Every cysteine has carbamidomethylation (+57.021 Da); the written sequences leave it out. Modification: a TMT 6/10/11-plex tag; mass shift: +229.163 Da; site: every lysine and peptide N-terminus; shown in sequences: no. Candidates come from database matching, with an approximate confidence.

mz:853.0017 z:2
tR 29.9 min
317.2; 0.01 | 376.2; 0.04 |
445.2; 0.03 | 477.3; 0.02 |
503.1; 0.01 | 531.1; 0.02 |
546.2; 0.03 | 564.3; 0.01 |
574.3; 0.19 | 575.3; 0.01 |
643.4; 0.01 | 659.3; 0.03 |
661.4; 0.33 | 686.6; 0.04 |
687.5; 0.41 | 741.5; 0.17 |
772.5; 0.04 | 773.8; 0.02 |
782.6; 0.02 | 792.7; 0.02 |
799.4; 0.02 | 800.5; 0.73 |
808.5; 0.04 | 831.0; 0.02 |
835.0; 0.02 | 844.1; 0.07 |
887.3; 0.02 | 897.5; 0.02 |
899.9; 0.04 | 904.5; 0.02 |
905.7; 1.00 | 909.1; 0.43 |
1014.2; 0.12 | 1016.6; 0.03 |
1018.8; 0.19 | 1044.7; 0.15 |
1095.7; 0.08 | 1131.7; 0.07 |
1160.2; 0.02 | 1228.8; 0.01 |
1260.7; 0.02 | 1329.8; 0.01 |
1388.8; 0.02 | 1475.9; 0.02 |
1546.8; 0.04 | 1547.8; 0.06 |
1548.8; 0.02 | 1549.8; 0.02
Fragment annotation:
905.7,y6
800.5,b5
687.5,b4
661.4,y4
1018.8,y7
574.3,b3
1044.7,b7
844.1,prec-H2O²⁺
1131.7,y8
772.5,a5
808.5,y5
376.2,y1
659.3,a4
445.2,b2
1016.6,a7
477.3,y2
1260.7,y9
782.6,b5-H2O
575.3,b3+i
1329.8,b10
1228.8,b9
Potential peptides:
* SQEIIPFPSTK (99%)
PTMs: only the fixed ones
Elemental formula: C73[13C]8H131N15[15N]2O22
Monoisotopic mass: 1703.9864 Da
Mass error: +1.5 ppm
Share of listed intensity explained: 72%
Cleavages seen: 8 of 10
From protein: Tyrosyl-DNA phosphodiesterase 2 (TDP2, O95551)
Residues: 193-203
Stretches of unproven order: S1-Q2, P8-S9

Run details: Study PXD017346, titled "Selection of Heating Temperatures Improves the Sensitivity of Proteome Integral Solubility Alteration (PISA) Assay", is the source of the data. The sample comes from Homo sapiens. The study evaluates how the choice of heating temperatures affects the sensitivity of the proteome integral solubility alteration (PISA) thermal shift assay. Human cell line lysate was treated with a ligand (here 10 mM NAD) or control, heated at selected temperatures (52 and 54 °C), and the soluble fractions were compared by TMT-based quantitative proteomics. Lysates reduced (TCEP), alkylated (iodoacetamide), SP3 on-bead Lys-C/trypsin digestion, TMT labelling, pooling, high-pH reversed-phase fractionation into 24 fractions; LC-MS/MS with FAIMS on Orbitrap Fusion. Recorded for this sample: material: cell line lysate. Protease for the digest: trypsin. MS2 spectra: CID, acquired on Orbitrap Fusion. Fragment m/z values are accurate only to about 0.5.